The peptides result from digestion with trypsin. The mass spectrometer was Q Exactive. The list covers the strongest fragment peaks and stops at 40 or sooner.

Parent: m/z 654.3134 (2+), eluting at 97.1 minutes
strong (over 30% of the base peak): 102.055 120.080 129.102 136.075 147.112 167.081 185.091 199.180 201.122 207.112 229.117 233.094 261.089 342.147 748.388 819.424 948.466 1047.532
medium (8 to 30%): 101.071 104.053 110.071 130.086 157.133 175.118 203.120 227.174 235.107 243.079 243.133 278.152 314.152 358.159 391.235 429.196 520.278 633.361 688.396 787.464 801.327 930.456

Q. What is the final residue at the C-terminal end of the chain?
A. Lysine, written K.

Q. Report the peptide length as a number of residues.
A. It contains 11 residues.

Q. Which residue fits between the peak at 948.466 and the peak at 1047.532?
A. Peak-to-peak difference 99.066; matches valine (V), residue mass 99.068.

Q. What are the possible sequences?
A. EMVEADIELMK 99%

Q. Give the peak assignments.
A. 102.055: a1 | 104.053: immonium M | 129.102: y1-H2O | 130.086: y1-NH3 | 147.112: y1 | 201.122: internal VE-CO | 229.117: internal VE | 233.094: a2 | 243.079: b2-H2O | 243.133: internal IE | 261.089: b2 | 278.152: y2 | 342.147: b3-H2O | 358.159: internal DIE | 391.235: y3 | 429.196: internal EADI | 520.278: y4 | 633.361: y5 | 748.388: y6 | 819.424: y7 | 930.456: y8-H2O | 948.466: y8 | 1047.532: y9

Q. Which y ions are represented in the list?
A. y1, y2, y3, y4, y5, y6, y7, y8 and y9.

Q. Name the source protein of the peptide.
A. GDP-mannose 4,6 dehydratase (GMDS, A0A671VVN5), residues 355 to 365.

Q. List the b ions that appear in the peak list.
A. b2.

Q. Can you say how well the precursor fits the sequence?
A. Error in ppm: -2.0 (calculated m/z 654.3147).